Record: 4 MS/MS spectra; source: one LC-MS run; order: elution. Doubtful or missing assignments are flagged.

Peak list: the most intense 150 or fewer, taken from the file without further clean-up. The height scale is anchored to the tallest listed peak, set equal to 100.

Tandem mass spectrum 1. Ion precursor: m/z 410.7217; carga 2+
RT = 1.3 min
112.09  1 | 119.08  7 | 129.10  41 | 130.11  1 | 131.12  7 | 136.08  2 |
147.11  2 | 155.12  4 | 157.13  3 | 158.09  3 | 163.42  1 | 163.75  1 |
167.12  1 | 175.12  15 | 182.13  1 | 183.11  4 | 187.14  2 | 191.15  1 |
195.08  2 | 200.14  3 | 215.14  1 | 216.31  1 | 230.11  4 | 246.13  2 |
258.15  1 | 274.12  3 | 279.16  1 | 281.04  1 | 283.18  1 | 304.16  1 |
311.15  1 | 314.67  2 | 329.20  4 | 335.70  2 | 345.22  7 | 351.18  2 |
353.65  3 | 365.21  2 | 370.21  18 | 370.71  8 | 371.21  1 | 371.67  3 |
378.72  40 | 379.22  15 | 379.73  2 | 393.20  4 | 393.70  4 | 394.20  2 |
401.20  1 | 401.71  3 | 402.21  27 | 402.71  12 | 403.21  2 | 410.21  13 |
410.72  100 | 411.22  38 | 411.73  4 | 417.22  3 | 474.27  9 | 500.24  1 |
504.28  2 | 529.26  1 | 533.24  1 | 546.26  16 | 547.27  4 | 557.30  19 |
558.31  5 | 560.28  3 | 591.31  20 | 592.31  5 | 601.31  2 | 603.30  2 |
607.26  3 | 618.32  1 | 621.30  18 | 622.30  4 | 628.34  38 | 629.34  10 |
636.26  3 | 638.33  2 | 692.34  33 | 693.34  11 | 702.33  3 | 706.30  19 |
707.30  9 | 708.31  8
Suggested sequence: KAM(ox)EGIR
Estimated confidence: 98%
PTMs: oxidation on M3
Formula: C33H61N11O11S
Bonds covered: 6 of 6
Residues whose order the peaks leave open: none
What each peak is:
m/z 112.09: immonium R-NH3
m/z 158.09: y1-NH3
m/z 175.12: y1
m/z 182.13: b2-H2O
m/z 183.11: b2-NH3
m/z 200.14: b2
m/z 279.16: y5-CH4SO++
m/z 283.18: b3-CH4SO
m/z 311.15: y5++
m/z 345.22: y3
m/z 378.72: parent-CH4SO++
m/z 379.22: parent-CH4SO++ isotope
m/z 379.73: parent-CH4SO++ 2nd isotope
m/z 402.21: parent-NH3++
m/z 402.71: parent-NH3++ isotope
m/z 403.21: parent-NH3++ 2nd isotope
m/z 410.72: parent++
m/z 411.22: parent++ isotope
m/z 411.73: parent++ 2nd isotope
m/z 474.27: y4
m/z 533.24: b5
m/z 557.30: y5-CH4SO
m/z 558.31: y5-CH4SO isotope
m/z 603.30: y5-H2O
m/z 621.30: y5
m/z 622.30: y5 isotope
m/z 628.34: y6-CH4SO
m/z 629.34: y6-CH4SO isotope
m/z 692.34: y6
m/z 693.34: y6 isotope

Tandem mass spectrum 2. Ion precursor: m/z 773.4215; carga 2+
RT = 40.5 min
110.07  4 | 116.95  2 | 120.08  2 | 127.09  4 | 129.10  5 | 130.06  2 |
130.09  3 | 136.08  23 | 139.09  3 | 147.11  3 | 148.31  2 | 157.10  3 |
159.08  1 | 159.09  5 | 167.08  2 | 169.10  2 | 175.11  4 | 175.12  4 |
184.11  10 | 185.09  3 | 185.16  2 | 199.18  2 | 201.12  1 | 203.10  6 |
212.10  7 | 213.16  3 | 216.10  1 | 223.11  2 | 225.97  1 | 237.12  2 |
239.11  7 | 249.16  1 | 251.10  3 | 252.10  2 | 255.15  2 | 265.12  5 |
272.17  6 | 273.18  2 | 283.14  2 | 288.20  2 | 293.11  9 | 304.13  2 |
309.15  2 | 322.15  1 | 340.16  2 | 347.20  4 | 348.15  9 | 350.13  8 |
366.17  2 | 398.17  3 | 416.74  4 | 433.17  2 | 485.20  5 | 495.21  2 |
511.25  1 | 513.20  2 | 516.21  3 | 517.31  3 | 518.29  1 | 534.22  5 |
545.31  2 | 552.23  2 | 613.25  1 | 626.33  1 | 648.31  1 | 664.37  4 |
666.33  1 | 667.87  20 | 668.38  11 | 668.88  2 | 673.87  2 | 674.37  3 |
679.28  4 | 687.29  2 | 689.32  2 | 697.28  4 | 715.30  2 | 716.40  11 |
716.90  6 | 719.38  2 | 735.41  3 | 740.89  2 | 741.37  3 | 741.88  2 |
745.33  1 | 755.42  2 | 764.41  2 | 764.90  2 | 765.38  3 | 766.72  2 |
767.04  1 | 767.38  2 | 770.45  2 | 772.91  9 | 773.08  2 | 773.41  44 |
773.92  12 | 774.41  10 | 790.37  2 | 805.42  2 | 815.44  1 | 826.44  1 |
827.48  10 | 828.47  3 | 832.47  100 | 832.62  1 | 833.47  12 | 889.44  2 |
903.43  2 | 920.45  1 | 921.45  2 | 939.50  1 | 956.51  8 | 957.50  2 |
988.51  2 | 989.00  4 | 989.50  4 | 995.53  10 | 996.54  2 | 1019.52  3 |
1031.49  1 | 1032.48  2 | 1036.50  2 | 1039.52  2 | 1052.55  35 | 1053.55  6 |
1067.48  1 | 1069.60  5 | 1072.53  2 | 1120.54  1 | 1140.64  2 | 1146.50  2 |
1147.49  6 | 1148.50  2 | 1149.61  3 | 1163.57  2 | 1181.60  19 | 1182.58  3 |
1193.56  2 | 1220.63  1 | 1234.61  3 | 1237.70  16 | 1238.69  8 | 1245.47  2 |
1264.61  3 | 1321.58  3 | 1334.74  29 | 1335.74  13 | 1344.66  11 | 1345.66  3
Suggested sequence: none found

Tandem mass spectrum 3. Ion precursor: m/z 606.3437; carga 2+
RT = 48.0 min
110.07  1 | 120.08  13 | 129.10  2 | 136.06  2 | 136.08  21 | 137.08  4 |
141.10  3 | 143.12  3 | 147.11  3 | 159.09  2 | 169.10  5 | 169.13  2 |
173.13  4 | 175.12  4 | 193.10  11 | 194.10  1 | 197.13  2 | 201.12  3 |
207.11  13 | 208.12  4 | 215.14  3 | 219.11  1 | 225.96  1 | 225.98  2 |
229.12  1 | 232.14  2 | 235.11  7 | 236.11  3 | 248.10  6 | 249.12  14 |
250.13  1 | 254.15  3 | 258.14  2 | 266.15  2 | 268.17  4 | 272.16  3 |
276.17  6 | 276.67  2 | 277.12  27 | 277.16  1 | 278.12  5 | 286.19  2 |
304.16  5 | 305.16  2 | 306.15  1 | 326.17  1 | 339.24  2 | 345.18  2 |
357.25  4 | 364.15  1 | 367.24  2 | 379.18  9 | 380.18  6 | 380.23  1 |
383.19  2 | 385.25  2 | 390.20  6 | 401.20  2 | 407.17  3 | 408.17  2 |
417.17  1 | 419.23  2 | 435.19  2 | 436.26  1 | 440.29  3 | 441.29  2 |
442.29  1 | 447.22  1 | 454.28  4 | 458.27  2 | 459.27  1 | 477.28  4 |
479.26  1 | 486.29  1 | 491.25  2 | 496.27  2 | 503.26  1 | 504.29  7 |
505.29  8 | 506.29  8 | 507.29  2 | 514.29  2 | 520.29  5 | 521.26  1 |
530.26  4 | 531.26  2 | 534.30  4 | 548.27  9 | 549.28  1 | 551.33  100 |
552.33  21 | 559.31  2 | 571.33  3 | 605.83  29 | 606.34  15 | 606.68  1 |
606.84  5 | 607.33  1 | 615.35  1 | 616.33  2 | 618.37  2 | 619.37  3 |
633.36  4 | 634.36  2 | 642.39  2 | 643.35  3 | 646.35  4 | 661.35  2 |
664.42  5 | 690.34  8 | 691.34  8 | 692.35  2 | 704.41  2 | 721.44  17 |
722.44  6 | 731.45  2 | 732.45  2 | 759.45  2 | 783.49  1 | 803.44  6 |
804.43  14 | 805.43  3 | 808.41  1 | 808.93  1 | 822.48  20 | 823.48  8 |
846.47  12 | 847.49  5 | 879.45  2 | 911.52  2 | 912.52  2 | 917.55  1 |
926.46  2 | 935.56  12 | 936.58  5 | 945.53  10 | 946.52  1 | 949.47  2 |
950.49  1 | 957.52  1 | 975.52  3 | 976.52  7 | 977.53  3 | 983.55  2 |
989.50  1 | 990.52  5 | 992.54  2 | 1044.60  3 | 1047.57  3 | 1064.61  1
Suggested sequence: unknown

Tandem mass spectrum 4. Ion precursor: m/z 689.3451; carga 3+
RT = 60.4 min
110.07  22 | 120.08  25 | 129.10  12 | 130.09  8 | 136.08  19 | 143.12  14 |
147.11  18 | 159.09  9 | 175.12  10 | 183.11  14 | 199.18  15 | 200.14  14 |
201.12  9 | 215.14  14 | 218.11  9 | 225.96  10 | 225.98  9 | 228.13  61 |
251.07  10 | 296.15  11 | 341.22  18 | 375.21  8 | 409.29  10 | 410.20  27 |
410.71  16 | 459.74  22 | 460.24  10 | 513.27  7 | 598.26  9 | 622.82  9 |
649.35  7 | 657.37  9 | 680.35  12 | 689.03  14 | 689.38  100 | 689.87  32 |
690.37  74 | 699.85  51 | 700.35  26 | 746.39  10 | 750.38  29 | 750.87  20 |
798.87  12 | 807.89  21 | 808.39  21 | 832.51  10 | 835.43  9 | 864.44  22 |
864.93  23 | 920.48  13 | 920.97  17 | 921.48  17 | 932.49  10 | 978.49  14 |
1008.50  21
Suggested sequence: no reliable match

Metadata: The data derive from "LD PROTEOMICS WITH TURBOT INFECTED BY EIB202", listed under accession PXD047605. Sample origin: Scophthalmus maximus. Conditions of this sample: material: liver lipid droplets; time: 48 hours post-injection; treatment: PBS injection (control). The protease here was trypsin. Fragmentation: HCD; instrument: Q Exactive HF.